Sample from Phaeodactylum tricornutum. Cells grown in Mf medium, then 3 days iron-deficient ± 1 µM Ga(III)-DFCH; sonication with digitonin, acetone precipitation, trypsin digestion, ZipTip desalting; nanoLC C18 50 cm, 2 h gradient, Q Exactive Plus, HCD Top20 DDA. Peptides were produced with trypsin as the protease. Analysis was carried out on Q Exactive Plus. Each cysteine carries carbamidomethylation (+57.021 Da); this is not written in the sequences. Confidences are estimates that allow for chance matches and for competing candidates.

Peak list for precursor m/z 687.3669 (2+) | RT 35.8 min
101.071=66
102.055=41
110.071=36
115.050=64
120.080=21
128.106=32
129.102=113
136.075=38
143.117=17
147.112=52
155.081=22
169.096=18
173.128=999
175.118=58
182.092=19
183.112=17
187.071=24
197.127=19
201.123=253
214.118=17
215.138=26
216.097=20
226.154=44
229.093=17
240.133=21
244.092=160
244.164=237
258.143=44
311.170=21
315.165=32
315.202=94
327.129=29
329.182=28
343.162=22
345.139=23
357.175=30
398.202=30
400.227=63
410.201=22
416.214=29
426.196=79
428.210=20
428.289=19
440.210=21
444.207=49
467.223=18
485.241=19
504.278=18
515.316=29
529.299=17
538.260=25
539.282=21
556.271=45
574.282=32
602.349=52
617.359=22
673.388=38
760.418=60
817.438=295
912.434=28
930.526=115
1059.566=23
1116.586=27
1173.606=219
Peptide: TVGGEIGSASSLAPK (99%)
Chemical formula: C58H100N16O22
Monoisotopic mass: 1372.7198 Da
Mass error: -0.4 ppm
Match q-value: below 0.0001
Organism: Phaeodactylum tricornutum
Measured neutral mass: 1372.719 Da
Ion assignments: 102.055 = immonium E; 115.050 = GG internal; 129.102 = y1-18; 147.112 = y1; 169.096 = AP internal; 173.128 = a2; 183.112 = b2-18; 187.071 = GE internal; 201.123 = b2; 214.118 = VGG internal; 216.097 = GSA internal; 226.154 = y2-18; 240.133 = b3-18; 244.092 = GGE internal; 244.164 = y2; 258.143 = b3; 315.165 = b4; 315.202 = y3; 329.182 = IGSA internal; 343.162 = VGGE internal; 357.175 = GGEI internal; 416.214 = a5; 426.196 = b5-18; 428.289 = y4; 444.207 = b5; 515.316 = y5; 539.282 = b6-18; 602.349 = y6; 673.388 = y7; 760.418 = y8; 817.438 = y9; 930.526 = y10; 1059.566 = y11; 1116.586 = y12; 1173.606 = y13